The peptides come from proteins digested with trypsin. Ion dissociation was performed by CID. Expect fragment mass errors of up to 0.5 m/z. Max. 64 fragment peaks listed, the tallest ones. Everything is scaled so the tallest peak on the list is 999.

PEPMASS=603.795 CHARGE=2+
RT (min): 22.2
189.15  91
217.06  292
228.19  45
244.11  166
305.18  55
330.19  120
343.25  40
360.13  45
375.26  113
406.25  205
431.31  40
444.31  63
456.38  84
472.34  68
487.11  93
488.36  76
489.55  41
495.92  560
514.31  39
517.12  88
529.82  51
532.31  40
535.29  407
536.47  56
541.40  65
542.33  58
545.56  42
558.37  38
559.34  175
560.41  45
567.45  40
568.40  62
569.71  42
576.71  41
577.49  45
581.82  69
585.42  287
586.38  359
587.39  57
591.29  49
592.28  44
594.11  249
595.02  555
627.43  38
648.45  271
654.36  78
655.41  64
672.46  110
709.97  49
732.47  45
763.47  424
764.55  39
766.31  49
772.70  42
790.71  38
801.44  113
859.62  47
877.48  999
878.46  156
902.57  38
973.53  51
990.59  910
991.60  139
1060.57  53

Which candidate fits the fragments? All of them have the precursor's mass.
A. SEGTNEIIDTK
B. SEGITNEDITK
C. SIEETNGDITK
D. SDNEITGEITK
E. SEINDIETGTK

Candidate E. How many b and y ions does each candidate match? 8 for A, 7 for B, 4 for C, 4 for D and 16 for E.

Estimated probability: 99%
Explained peaks: 189.15 is a2 | 217.06 is b2 | 305.18 is y3 | 330.19 is b3 | 406.25 is y4 | 444.31 is b4 | 495.92 is y9++ | 535.29 is y5 | 536.47 is y5 isotope | 559.34 is b5 | 595.02 is precursor-H2O++ | 648.45 is y6 | 654.36 is b6-H2O | 672.46 is b6 | 763.47 is y7 | 764.55 is y7 isotope | 801.44 is b7 | 877.48 is y8 | 878.46 is y8 isotope | 902.57 is b8 | 973.53 is y9-NH3 | 990.59 is y9 | 991.60 is y9 isotope | 1060.57 is b10